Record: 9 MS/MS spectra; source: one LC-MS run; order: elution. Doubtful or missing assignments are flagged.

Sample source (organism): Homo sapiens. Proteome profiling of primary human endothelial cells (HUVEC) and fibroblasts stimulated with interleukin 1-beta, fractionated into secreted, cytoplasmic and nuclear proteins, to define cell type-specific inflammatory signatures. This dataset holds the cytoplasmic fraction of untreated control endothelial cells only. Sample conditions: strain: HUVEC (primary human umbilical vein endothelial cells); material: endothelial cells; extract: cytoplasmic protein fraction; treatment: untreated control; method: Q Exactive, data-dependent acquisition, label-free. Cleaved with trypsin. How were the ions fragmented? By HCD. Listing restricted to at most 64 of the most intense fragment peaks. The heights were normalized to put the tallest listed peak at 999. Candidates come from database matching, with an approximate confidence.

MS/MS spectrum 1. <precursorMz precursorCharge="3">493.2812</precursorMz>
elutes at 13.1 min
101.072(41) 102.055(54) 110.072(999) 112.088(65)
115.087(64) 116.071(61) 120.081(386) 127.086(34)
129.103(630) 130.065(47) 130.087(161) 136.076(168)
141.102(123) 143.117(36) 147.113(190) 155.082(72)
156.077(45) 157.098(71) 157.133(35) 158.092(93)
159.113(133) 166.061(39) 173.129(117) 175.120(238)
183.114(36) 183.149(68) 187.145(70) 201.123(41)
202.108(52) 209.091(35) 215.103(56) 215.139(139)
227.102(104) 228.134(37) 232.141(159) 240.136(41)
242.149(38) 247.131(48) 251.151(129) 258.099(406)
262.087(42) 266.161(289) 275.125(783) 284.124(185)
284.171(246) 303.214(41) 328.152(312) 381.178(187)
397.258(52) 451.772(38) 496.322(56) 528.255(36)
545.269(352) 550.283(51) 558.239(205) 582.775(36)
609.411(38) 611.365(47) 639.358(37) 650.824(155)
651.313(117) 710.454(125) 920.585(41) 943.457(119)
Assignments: 147.113 [y1]; 284.171 [y2]; 397.258 [y3]; 496.322 [y4]; 609.411 [y5]; 710.454 [y6]; 920.585 [y8]; 275.125 [b2]; 215.103 [b4++]; 558.239 [b5]; 328.152 [b6++]; 129.103 [y1-H2O]; 130.087 [y1-NH3]; 266.161 [y2-H2O]; 247.131 [a2]; 284.124 [internal PGE]; 381.178 [internal PGEP]; 102.055 [imm. E]; 110.072 [imm. H]
Top candidate: HHPGEPLTLVIHK
P(correct): 99%
Modified residues: none; Matched intensity: 52%; Protein: Plexin-D1 (PLXND1, Q9Y4D7); Precursor neutral mass: 1476.822 Da

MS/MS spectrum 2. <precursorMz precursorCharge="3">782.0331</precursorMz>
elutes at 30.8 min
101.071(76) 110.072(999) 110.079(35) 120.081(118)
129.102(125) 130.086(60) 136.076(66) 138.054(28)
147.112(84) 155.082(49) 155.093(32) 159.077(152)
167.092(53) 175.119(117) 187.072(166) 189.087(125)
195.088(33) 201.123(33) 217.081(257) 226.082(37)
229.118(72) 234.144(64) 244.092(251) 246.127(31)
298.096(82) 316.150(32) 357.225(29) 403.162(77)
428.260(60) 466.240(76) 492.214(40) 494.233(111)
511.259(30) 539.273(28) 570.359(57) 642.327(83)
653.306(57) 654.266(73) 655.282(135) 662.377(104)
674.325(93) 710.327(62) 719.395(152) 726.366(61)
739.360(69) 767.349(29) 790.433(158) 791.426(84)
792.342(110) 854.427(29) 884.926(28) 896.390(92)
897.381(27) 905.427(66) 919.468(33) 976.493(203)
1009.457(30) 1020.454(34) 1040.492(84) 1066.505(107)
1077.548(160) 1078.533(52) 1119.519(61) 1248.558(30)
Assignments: 175.119 [y1]; 726.366 [y6]; 854.427 [y8]; 1040.492 [y10]; 187.072 [b2]; 244.092 [b3]; 494.233 [b5]; 654.266 [b6]; 767.349 [b7]; 896.390 [b8]; 1066.505 [b10]; 357.225 [y3-CH4SO]; 428.260 [y4-CH4SO]; 719.395 [y7-CH4SO]; 790.433 [y8-CH4SO]; 919.468 [y9-CH4SO]; 976.493 [y10-CH4SO]; 226.082 [b3-H2O]; 159.077 [a2]; 466.240 [a5]; 403.162 [internal C[Carbamidomethyl]LE]; 110.072 [imm. H]
Top candidate: DAGLHC[Carbamidomethyl]LELGHTGEAGPHAM[Oxidation]VR
P(correct): 99%
Modified residues: carbamidomethylation on C6 and oxidation on M20; Matched intensity: 52%; Protein: Phosphoribosylformylglycinamidine synthase (PFAS, O15067); Precursor neutral mass: 2343.077 Da

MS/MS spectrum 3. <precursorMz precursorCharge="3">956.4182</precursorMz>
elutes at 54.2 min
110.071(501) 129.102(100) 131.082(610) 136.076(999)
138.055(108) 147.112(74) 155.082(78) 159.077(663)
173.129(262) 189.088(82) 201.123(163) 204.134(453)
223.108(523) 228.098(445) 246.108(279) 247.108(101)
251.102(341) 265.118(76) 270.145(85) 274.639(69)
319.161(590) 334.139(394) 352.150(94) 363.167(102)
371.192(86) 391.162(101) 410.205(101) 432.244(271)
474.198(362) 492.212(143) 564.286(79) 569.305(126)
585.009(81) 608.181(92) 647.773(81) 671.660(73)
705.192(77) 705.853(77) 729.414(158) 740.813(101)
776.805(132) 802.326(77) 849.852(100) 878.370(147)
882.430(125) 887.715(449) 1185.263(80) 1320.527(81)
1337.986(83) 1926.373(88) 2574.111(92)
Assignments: 147.112 [y1]; 204.134 [y2]; 319.161 [y3]; 432.244 [y4]; 569.305 [y5]; 882.430 [y8]; 647.773 [y11++]; 849.852 [y15++]; 878.370 [y16++]; 159.077 [b2]; 246.108 [b3]; 129.102 [y1-H2O]; 228.098 [b3-H2O]; 391.162 [b4-H2O]; 492.212 [b5-H2O]; 131.082 [a2]; 155.082 [internal GP]; 173.129 [internal TV-CO]; 189.088 [internal ST]; 201.123 [internal TV]; 223.108 [internal SY-CO]; 247.108 [internal YT-H2O]; 251.102 [internal SY]; 265.118 [internal YT]; 334.139 [internal SYT-H2O]; 352.150 [internal SYT]; 110.071 [imm. H]; 136.076 [imm. Y]
Top candidate: SASYTVSTISDGPGYSHDC[Carbamidomethyl]PSEHLN[Deamidated]GK
P(correct): 90%
Modified residues: carbamidomethylation on C19 and deamidation on N25; Matched intensity: 74%; Protein: Calcitonin gene-related peptide type 1 receptor (CALCRL, Q16602); Precursor neutral mass: 2866.233 Da

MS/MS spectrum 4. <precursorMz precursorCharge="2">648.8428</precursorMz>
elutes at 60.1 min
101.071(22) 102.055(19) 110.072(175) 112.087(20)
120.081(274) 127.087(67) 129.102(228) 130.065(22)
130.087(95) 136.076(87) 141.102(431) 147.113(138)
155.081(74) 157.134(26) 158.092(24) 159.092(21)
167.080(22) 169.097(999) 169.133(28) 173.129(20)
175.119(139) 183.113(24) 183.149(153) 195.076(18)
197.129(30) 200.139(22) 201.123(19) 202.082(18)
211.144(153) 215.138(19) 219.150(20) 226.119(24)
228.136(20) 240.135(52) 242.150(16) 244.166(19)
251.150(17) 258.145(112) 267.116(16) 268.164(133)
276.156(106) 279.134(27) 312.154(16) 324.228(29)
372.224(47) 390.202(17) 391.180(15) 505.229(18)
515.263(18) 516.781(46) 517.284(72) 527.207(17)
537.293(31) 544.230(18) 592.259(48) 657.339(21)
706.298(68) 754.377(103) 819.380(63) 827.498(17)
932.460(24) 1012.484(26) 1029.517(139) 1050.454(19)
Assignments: 147.113 [y1]; 276.156 [y2]; 391.180 [y3]; 505.229 [y4]; 592.259 [y5]; 706.298 [y6]; 819.380 [y7]; 932.460 [y8]; 1029.517 [y9]; 515.263 [y9++]; 169.097 [b2]; 268.164 [b3]; 129.102 [y1-H2O]; 130.087 [y1-NH3]; 258.145 [y2-H2O]; 1012.484 [y9-NH3]; 141.102 [a2]; 169.133 [internal VP-CO]; 183.149 [internal PL-CO]; 197.129 [internal VP]; 200.139 [internal LN-CO]; 202.082 [internal NS]; 211.144 [internal PL]; 228.136 [internal LN]; 324.228 [internal PLL]; 102.055 [imm. E]
Top candidate: PAVPLLNSNN[Deamidated]EK
P(correct): 80%
Lower-ranked matches: PAVPLLNSN[Deamidated]NEK [20%]
The peaks do not settle the modification site.
Protein: Platelet endothelial cell adhesion molecule (PECAM1, P16284); Precursor neutral mass: 1295.671 Da

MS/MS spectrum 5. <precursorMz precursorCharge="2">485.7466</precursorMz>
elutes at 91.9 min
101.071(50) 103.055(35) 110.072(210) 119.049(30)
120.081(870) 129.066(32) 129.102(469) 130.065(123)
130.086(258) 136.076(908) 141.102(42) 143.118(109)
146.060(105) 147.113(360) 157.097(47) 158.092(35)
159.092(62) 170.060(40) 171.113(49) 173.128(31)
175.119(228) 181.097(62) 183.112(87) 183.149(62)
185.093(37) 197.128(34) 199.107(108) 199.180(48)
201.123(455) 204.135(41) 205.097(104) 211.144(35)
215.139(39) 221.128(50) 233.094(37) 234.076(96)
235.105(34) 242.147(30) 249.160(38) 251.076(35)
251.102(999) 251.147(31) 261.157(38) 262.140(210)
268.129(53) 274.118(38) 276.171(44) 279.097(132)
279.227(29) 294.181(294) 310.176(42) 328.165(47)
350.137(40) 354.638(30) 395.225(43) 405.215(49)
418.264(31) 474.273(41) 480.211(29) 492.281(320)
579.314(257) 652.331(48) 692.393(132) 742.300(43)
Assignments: 147.113 [y1]; 294.181 [y2]; 395.225 [y3]; 492.281 [y4]; 579.314 [y5]; 692.393 [y6]; 279.097 [b2]; 129.102 [y1-H2O]; 130.086 [y1-NH3]; 276.171 [y2-H2O]; 474.273 [y4-H2O]; 251.102 [a2]; 157.097 [internal SP-CO]; 171.113 [internal PT-CO]; 173.128 [internal LS-CO]; 181.097 [internal PT-H2O]; 183.112 [internal LS-H2O]; 185.093 [internal SP]; 199.107 [internal PT]; 201.123 [internal LS]; 120.081 [imm. F]; 136.076 [imm. Y]
Top candidate: N[Deamidated]YLSPTFK
P(correct): 99%
Modified residues: deamidation on N1; Matched intensity: 70%; Precursor neutral mass: 969.479 Da

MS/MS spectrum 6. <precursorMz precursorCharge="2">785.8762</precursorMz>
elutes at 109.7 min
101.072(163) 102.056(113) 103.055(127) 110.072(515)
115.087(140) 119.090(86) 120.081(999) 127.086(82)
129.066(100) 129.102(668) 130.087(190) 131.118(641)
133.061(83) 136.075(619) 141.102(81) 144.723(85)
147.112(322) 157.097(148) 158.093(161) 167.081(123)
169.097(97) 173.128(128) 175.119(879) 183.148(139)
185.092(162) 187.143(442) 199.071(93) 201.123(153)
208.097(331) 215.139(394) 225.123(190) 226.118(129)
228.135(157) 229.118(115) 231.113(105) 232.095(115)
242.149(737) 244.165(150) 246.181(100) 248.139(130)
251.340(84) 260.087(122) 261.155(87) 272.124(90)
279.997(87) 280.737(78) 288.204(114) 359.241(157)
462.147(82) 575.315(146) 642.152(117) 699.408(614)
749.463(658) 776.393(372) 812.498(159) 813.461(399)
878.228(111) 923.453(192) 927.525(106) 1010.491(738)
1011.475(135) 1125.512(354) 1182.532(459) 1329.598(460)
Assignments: 175.119 [y1]; 288.204 [y2]; 359.241 [y3]; 575.315 [y5]; 776.393 [y7]; 923.453 [y8]; 1010.491 [y9]; 1125.512 [y10]; 1182.532 [y11]; 1329.598 [y12]; 242.149 [b2]; 158.093 [y1-NH3]; 225.123 [b2-NH3]; 260.087 [internal GN[Deamidated]S]; 101.072 [imm. Q]; 102.056 [imm. E]; 120.081 [imm. F]
Top candidate: IQFGN[Deamidated]SFSNSEALR
P(correct): 99%
Modified residues: deamidation on N5; Matched intensity: 39%; Protein: Calcitonin gene-related peptide type 1 receptor (CALCRL, Q16602); Precursor neutral mass: 1569.738 Da

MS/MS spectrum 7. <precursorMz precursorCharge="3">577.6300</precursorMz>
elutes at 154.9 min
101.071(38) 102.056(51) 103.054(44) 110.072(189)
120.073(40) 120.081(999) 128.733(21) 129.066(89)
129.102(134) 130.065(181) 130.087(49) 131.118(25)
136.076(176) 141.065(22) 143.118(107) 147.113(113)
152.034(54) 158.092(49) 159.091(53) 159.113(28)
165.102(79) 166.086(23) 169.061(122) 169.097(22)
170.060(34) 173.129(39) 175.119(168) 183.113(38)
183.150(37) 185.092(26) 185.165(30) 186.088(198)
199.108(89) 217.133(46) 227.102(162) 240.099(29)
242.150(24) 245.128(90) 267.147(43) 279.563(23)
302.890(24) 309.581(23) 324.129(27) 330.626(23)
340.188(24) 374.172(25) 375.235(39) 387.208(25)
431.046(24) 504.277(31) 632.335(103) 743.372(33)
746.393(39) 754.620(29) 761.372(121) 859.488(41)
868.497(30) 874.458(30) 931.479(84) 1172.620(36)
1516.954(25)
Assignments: 175.119 [y1]; 375.235 [y3]; 504.277 [y4]; 632.335 [y5]; 761.372 [y6]; 874.458 [y7]; 931.479 [y8]; 1172.620 [y10]; 186.088 [b2]; 743.372 [y6-H2O]; 169.061 [b2-NH3]; 158.092 [a2]; 199.108 [internal PE-CO]; 217.133 [internal FP-CO]; 227.102 [internal PE]; 242.150 [internal LQ]; 245.128 [internal FP]; 340.188 [internal PEL]; 374.172 [internal FPE]; 101.071 [imm. Q]; 102.056 [imm. E]; 120.081 [imm. F]
Top candidate: GQFPELQGLEQEVTR
P(correct): 99%
Modified residues: none; Matched intensity: 55%; Protein: Rho family-interacting cell polarization regulator 1 (RIPOR1, Q6ZS17); Precursor neutral mass: 1729.868 Da

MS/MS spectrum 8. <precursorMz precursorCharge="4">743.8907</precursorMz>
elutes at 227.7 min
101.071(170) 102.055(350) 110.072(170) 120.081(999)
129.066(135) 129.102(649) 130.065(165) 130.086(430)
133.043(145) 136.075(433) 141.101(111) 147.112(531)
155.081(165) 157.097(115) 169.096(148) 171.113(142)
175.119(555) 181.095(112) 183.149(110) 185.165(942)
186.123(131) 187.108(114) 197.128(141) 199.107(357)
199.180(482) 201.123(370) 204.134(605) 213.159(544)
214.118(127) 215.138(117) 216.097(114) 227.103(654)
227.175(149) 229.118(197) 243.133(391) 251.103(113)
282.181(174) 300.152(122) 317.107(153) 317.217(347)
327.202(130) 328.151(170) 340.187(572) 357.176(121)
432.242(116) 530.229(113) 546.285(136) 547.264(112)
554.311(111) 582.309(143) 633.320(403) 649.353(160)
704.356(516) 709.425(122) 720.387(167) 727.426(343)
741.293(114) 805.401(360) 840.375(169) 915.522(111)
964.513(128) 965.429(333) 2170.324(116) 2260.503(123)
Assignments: 147.112 [y1]; 204.134 [y2]; 317.217 [y3]; 432.242 [y4]; 546.285 [y5]; 633.320 [y6]; 704.356 [y7]; 805.401 [y8]; 965.429 [y9]; 213.159 [b2]; 727.426 [b7]; 129.102 [y1-H2O]; 130.086 [y1-NH3]; 186.123 [y2-H2O]; 187.108 [y2-NH3]; 282.181 [b3-H2O]; 709.425 [b7-H2O]; 185.165 [a2]; 317.107 [internal SND]; 327.202 [internal LNV]; 328.151 [internal TPE]; 340.187 [internal PEL]; 582.309 [internal PELLE]; 102.055 [imm. E]; 133.043 [imm. C(cam)]
Top candidate: VLSTLNVLVTPELLETGVEC[Carbamidomethyl]TASNDLGK
P(correct): 90%
Modified residues: carbamidomethylation on C20; Matched intensity: 50%; Protein: Cell surface glycoprotein MUC18 (MCAM, P43121); Precursor neutral mass: 2971.534 Da

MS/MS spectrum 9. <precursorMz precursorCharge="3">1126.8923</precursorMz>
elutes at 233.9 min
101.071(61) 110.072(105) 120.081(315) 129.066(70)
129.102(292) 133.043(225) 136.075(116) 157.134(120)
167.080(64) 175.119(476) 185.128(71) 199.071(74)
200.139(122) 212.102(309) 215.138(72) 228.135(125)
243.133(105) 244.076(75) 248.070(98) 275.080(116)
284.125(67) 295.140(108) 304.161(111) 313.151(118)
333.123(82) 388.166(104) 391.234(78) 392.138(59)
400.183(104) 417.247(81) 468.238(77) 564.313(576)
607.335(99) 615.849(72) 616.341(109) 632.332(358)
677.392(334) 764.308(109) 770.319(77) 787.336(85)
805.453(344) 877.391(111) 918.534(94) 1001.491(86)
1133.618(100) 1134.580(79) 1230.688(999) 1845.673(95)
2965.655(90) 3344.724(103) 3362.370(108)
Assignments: 175.119 [y1]; 304.161 [y2]; 417.247 [y3]; 564.313 [y4]; 677.392 [y5]; 805.453 [y6]; 918.534 [y7]; 1133.618 [y9]; 1230.688 [y10]; 615.849 [y10++]; 185.128 [b2]; 764.308 [b7]; 877.391 [b8]; 607.335 [y10-NH3++]; 157.134 [a2]; 200.139 [internal NL-CO]; 212.102 [internal PN]; 215.138 [internal TL]; 228.135 [internal NL]; 243.133 [internal LE]; 248.070 [internal SC[Carbamidomethyl]]; 275.080 [internal C[Carbamidomethyl]N]; 295.140 [internal PNT-H2O]; 313.151 [internal PNT]; 333.123 [internal M[Oxidation]GQ]; 388.166 [internal IC[Carbamidomethyl]N]; 400.183 [internal NLGD]; 101.071 [imm. Q]; 120.081 [imm. F]; 133.043 [imm. C(cam)]
Top candidate: AISC[Carbamidomethyl]M[Oxidation]GQIIC[Carbamidomethyl]NLGDNLGSDLPNTLQIFLER
P(correct): 90%
Modified residues: carbamidomethylation on C4, oxidation on M5 and carbamidomethylation on C10; Matched intensity: 72%; Protein: Cullin-associated NEDD8-dissociated protein 1 (CAND1, Q86VP6); Precursor neutral mass: 3377.655 Da